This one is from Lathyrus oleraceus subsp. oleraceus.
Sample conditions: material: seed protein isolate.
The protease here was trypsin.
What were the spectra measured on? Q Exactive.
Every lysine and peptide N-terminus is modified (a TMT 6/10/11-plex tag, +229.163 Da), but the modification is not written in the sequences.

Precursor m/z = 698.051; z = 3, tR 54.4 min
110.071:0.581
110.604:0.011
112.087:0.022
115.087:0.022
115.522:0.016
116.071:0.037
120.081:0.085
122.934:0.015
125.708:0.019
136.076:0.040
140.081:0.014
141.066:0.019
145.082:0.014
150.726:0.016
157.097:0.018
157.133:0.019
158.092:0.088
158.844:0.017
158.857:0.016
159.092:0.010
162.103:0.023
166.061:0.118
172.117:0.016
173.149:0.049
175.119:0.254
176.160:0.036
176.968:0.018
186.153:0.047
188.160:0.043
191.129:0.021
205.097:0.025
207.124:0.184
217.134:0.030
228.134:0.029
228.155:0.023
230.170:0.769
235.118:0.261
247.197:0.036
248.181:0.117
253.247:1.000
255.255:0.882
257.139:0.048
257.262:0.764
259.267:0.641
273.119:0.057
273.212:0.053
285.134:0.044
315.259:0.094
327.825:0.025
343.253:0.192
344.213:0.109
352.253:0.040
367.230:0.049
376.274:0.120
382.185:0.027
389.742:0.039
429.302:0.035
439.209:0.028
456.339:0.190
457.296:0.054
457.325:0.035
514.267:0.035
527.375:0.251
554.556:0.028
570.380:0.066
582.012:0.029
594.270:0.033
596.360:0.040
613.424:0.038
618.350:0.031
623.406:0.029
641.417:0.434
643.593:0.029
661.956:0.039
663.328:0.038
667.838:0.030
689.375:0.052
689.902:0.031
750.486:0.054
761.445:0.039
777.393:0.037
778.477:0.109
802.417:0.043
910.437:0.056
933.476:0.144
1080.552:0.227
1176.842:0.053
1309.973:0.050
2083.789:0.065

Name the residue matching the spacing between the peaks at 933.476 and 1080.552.
Gap 147.076: phenylalanine (F), residue mass 147.068.

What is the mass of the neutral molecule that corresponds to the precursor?
2091.131 Da, i.e. (m/z − 1.00728) × 3.

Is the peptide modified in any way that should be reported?
No, none to report.

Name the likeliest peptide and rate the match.
LLANHPHFGVALMTADR
ID confidence: almost certain, 99%

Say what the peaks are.
ion	m/z
immonium H	110.071
immonium R-NH3	112.087
immonium F	120.081
y1-NH3	158.092
y1	175.119
GVA internal	228.134
whole tag	230.170
y2-NH3	273.119
a1	315.259
b1	343.253
PHF internal	382.185
b5(2+)	389.742
PHFG internal	439.209
b2	456.339
b3	527.375
a4	613.424
b4-H2O	623.406
b4	641.417
a5	750.486
b5-NH3	761.445
y7	777.393
b5	778.477
y9	933.476
y10	1080.552

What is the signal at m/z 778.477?
m/z 778.477 is identified as b5, representing the first 5 residues (LLANH), charge 1+.

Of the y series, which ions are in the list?
y1, y7, y9 and y10.

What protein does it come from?
Probable N-acetyl-gamma-glutamyl-phosphate reductase, chloroplastic (KIW84_063014, A0A9D5A921, Pisum sativum), residues 89 to 105.

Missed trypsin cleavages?
No, none.